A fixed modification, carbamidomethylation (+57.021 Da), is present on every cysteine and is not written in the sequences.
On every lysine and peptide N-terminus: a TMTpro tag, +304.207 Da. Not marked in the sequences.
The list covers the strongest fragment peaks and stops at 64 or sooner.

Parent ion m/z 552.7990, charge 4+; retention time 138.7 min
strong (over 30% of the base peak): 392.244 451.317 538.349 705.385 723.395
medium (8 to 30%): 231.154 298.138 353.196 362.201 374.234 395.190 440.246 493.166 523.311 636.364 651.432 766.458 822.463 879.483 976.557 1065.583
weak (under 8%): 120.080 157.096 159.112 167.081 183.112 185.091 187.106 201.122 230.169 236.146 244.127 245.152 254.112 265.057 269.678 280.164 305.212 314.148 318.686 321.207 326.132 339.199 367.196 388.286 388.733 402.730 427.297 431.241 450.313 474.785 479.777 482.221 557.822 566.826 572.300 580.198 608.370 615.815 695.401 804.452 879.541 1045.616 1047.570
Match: SPFSVGVSPS[+79.9663]LDLSK [99%]
Modifications: phosphorylation on S10; Monoisotopic mass: 2207.1736 Da; Matched intensity: 74%; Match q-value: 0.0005; Observed mass: 2207.167 Da; Order taken from the database: P2-F3, P9-S10
Ion assignments:
y_2	538.349
y_1	451.317
b_1	392.244
b_4-H2O	705.385
b_4	723.395
b_3	636.364
y_3	651.432
b_6	879.483
PS[+79.9663]LD internal	493.166
y_7-H3PO4^2	523.311
y_4	766.458
b_8	1065.583
b_5	822.463
SVG internal	244.127
y_7^2	572.300
y_2^2	269.678
intact tag	305.212
LS internal	201.122
y_6-H3PO4^2	474.785
SV-CO internal	159.112
y_8-H3PO4^2	566.826
F immonium	120.080
a_3	608.370
y_7-H3PO4	1045.616
SV internal	187.106
VG internal	157.096
b_5-H2O	804.452
b_8-H2O	1047.570
PS[+79.9663] internal	265.057
a_4	695.401
LS-H2O internal	183.112
y_5	879.541
SP-H2O internal	167.081
y_8^2	615.815
SP internal	185.091

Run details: TMT-labelled peptides enriched for phosphopeptides (pS/pT/pY), fractionated, analysed by LC-MS with a 180 min gradient. Experimental condition: fraction: 6. Cleavage enzyme: trypsin. Peptides were fragmented with HCD.